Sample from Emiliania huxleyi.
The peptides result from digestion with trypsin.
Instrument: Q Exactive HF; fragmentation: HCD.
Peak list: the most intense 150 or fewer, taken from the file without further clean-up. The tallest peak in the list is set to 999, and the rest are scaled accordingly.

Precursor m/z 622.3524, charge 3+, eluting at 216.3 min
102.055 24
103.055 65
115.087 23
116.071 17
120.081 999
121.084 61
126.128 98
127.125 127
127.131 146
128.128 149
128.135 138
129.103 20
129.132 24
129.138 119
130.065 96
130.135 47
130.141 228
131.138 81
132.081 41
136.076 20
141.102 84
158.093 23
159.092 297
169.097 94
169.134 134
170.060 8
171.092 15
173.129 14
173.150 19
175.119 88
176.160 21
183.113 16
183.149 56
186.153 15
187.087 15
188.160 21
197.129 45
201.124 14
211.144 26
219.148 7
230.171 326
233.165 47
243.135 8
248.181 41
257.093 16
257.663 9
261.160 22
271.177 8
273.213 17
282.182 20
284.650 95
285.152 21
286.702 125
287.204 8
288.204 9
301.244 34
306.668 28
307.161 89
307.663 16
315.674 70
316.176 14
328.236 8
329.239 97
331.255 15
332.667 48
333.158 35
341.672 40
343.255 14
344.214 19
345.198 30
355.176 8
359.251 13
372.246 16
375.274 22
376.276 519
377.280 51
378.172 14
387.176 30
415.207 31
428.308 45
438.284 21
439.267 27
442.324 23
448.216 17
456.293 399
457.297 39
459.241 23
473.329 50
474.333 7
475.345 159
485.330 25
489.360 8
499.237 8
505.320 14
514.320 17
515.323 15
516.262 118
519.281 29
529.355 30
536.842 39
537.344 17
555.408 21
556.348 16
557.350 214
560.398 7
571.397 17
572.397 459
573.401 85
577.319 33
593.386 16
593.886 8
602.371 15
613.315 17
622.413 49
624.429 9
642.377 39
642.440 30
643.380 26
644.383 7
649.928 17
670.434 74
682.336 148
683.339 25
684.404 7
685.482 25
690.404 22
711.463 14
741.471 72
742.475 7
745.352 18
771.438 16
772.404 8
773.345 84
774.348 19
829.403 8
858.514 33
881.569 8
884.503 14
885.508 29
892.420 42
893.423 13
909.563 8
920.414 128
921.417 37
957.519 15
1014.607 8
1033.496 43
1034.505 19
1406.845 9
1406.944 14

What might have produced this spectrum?
(tmt)-DNGPC(cam)FLFLPVK(tmt), probability 99%

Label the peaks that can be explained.
120.08 imm. F | 121.08 imm. F M+1 | 126.13 reporter | 127.13 reporter | 127.13 reporter | 128.13 reporter | 128.14 reporter | 129.13 reporter | 129.14 reporter | 130.14 reporter | 130.14 reporter | 131.14 reporter | 169.13 PV-CO internal | 183.15 LP-CO internal | 197.13 PV internal | 211.14 LP internal | 230.17 tag ion | 233.17 FL-CO internal | 261.16 FL internal | 286.70 y_3^2+ | 287.20 y_3^2+ M+1 | 345.20 b_1 | 359.25 y_1-NH3 | 376.28 y_1 | 377.28 y_1 M+1 | 459.24 b_2 | 475.35 y_2 | 499.24 b_3-NH3 | 516.26 b_3 | 572.40 y_3 | 573.40 y_3 M+1 | 613.32 b_4 | 685.48 y_4 | 745.35 a_5 | 773.35 b_5 | 774.35 b_5 M+1 | 892.42 a_6 | 893.42 a_6 M+1 | 920.41 b_6 | 921.42 b_6 M+1 | 1033.50 b_7 | 1034.51 b_7 M+1
Probably co-isolated: (tmt)-VVEIAPAWSLDPALR (3+, m/z 622.70): 175.12 y_1 | 288.20 y_2 | 428.31 b_2 | 456.29 y_4 | 557.35 b_3 | 670.43 b_4 | 684.40 y_6 | 741.47 b_5 | 771.44 y_7 | 909.56 b_7 | 957.52 y_8